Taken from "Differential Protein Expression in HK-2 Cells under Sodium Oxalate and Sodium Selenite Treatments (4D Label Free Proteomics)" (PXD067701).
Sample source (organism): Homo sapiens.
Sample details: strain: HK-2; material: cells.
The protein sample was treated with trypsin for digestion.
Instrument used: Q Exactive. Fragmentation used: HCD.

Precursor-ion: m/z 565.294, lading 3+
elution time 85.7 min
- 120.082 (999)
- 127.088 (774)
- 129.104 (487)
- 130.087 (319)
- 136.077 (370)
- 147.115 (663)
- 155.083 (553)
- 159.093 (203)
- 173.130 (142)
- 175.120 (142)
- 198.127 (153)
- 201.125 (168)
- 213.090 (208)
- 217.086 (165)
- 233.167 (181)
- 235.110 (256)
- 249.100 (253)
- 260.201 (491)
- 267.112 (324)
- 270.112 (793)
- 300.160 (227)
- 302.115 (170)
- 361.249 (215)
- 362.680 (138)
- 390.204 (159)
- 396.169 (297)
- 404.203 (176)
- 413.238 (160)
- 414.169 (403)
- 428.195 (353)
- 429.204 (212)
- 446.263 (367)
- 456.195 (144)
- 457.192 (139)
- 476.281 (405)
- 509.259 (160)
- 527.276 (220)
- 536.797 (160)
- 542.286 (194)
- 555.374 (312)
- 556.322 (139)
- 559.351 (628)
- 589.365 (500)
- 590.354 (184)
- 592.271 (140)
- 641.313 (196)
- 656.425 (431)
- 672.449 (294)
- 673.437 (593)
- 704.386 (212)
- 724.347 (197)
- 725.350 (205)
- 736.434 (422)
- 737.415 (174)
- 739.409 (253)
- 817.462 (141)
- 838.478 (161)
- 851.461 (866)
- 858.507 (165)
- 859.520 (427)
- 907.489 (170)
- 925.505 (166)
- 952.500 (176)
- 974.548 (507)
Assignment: EHFLNTTDFLDTIK
Estimated confidence: high, 99%
PTMs: none | Elemental formula: C77H116N18O25 | Monoisotopic mass: 1692.8359 Da | Intensity explained: 36% | Cleavages seen: 10 of 13 | Taxon: Homo sapiens | Measured neutral mass: 1692.860 Da
Fragment annotation: 147.115 y1, 260.201 y2, 361.249 y3, 476.281 y4, 589.365 y5, 736.434 y6, 851.461 y7, 952.500 y8, 267.112 b2, 641.313 b5, 129.104 y1-H2O, 130.087 y1-NH3, 249.100 b2-H2O, 396.169 b3-H2O, 509.259 b4-H2O, 724.347 b6-H2O, 362.680 b6-H2O²⁺, 120.082 Imm-F